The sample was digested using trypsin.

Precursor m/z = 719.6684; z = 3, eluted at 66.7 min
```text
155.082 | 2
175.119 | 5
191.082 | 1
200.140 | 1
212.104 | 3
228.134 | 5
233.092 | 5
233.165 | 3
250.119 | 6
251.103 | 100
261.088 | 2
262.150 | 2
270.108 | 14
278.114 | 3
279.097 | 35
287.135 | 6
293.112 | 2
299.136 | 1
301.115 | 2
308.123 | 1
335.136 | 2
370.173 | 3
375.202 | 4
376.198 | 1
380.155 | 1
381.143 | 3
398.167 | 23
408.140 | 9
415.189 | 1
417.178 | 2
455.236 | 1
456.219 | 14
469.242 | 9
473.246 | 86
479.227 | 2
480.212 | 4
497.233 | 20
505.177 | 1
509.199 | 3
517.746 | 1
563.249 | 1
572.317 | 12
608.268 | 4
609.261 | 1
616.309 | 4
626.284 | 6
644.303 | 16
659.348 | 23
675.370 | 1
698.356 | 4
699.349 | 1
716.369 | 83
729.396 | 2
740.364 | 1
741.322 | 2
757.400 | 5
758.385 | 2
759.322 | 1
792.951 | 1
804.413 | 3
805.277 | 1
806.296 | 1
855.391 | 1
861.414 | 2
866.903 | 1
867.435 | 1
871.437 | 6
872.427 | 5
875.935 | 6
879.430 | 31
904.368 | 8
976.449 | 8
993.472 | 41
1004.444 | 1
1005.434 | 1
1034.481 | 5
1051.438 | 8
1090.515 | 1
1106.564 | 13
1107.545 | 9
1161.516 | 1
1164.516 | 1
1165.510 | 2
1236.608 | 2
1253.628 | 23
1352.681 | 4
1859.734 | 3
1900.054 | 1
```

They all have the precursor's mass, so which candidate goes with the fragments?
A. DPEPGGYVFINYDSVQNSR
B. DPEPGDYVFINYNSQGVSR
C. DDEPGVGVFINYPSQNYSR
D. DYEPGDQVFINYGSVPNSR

Final answer: D, DYEPGDQVFINYGSVPNSR. b and y ions matched: 3 for A, 2 for B, 2 for C and 17 for D.

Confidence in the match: 0.99
Fragment assignments:
155.082,internal PG
175.119,y_1
200.140,internal QV-CO
212.104,internal PN
228.134,internal QV
250.119,internal NY-CO
251.103,a_2
261.088,b_2-H2O
262.150,y_2
270.108,internal PGD
278.114,internal NY
279.097,b_2
293.112,internal YE
299.136,internal PNS
301.115,internal GDQ
308.123,internal YGS
335.136,internal NYG
375.202,internal QVF
376.198,y_3
398.167,internal PGDQ
408.140,b_3
455.236,y_4-H2O
456.219,y_4-NH3
473.246,y_4
497.233,internal PGDQV
572.317,y_5
644.303,internal PGDQVF
659.348,y_6
698.356,y_7-H2O
699.349,y_7-NH3
716.369,y_7
861.414,y_8-H2O
879.430,y_8
904.368,b_8
976.449,y_9-NH3
993.472,y_9
1051.438,b_9
1106.564,y_10
1164.516,b_10
1236.608,y_11-NH3
1253.628,y_11
1352.681,y_12